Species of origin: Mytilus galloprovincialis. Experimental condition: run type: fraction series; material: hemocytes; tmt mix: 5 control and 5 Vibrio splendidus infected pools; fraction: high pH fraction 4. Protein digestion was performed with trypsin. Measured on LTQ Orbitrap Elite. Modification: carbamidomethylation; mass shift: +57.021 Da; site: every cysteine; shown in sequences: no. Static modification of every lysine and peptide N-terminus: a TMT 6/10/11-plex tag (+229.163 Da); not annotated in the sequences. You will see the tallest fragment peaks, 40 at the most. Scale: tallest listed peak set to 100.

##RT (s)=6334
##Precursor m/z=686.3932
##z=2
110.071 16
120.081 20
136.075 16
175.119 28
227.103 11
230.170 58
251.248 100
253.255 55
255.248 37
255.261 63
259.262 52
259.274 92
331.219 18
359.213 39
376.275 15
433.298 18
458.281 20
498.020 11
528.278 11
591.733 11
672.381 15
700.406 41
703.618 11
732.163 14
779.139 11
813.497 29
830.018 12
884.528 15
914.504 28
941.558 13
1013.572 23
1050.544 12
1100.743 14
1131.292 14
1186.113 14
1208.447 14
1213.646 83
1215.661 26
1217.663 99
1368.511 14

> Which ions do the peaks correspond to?
m/z 175.12: y1 +R
m/z 672.38: y7
m/z 914.50: y9 +LE
m/z 1013.57: y10 +V
m/z 359.21: b1 +E
m/z 458.28: b2 +V
m/z 700.41: b4 +LE
m/z 813.50: b5 +L
m/z 884.53: b6 +A
m/z 941.56: b7 +G
m/z 331.22: a1
m/z 230.17: intact tag

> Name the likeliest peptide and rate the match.
EVLELAGNAAR
Probability correct: 99%
Could also be: none in contention

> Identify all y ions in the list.
y1, y7, y9 and y10.

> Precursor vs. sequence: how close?
Expected m/z 686.3933; deviation -0.2 ppm.

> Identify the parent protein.
Histone H2A (Q6WV88), residues 61 to 71; the same sequence is also encoded elsewhere (other genes: 4).